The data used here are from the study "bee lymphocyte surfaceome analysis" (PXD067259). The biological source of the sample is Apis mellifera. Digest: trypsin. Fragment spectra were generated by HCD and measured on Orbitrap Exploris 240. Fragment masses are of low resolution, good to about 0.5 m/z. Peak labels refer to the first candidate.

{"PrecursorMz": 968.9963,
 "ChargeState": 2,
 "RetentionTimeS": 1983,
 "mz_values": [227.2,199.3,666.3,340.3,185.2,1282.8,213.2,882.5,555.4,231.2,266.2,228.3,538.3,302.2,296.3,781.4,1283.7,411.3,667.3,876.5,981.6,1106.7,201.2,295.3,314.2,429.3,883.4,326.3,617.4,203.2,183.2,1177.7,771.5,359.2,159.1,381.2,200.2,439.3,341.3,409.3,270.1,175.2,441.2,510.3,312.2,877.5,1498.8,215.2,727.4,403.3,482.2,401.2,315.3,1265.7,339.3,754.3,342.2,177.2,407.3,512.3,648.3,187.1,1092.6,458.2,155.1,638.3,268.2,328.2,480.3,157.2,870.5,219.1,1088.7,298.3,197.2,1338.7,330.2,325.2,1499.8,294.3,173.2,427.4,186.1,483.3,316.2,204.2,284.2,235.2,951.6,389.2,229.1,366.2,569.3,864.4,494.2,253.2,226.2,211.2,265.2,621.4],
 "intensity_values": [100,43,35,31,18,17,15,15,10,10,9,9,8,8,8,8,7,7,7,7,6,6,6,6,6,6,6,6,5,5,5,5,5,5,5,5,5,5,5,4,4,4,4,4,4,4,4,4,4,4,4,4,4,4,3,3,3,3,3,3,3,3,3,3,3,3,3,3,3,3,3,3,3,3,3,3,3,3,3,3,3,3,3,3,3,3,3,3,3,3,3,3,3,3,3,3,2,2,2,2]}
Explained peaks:
177.2	y2
407.3	y4
617.4	y6
882.5	y8
1282.8	y12
1498.8	y14
227.2	b2
340.3	b3
439.3	b4
159.1	y2-H2O
389.2	y4-H2O
727.4	y7-H2O
1265.7	y12-NH3
199.3	a2
411.3	a4
883.4	y8 isotope
1283.7	y12 isotope
1499.8	y14 isotope
What it could be:
1. LLIVTDPSTDHQPITEAS, probability 85%
2. something unlisted, probability 15%
Molecular formula: C84H137N21O31; Precursor error: -0.5 ppm; Backbone bonds with an ion: 8 of 17